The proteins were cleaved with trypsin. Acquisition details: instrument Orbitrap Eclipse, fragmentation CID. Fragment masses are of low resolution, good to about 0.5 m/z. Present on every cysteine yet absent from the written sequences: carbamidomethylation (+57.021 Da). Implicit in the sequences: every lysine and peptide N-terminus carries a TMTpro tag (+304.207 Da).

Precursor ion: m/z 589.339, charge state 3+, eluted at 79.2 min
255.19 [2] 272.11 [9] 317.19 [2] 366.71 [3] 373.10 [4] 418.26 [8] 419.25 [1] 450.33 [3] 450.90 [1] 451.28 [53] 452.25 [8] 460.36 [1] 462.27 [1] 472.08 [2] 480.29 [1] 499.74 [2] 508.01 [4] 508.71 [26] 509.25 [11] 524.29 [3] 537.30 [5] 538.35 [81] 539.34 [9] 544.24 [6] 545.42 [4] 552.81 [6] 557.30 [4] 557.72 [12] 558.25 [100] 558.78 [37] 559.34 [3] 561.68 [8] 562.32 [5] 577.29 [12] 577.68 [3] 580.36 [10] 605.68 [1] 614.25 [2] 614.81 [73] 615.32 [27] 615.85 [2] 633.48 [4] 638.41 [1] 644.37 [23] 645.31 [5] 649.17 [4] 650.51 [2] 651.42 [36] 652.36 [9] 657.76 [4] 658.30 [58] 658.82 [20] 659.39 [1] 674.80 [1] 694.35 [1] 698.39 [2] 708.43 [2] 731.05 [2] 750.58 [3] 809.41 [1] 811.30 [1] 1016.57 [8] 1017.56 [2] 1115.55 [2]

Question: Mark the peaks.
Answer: y1 +K (451.28) | y2 +S (538.35) | y3 +L (651.42) | y4 +V (750.58) | b1 +L (418.26) | b3 +PE (644.37) | b6 +PCD (1016.57) | b6^2+ (508.71) | b7 +V (1115.55) | b7^2+ (558.25) | b8^2+ +L (614.81) | b9^2+ +S (658.30) | y3-H2O (633.48) | y7-H2O^2+ (552.81) | b1 13C (419.25) | y1 13C (452.25) | y2 13C (539.34) | b3 13C (645.31) | y3 13C (652.36) | b6 13C (1017.56)

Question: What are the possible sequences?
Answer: LPEPCDVLSK
Certainty: 0.99
Runners-up: none close

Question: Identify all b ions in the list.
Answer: b1, b3, b6, b7, b8 and b9.

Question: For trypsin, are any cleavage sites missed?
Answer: Zero missed sites.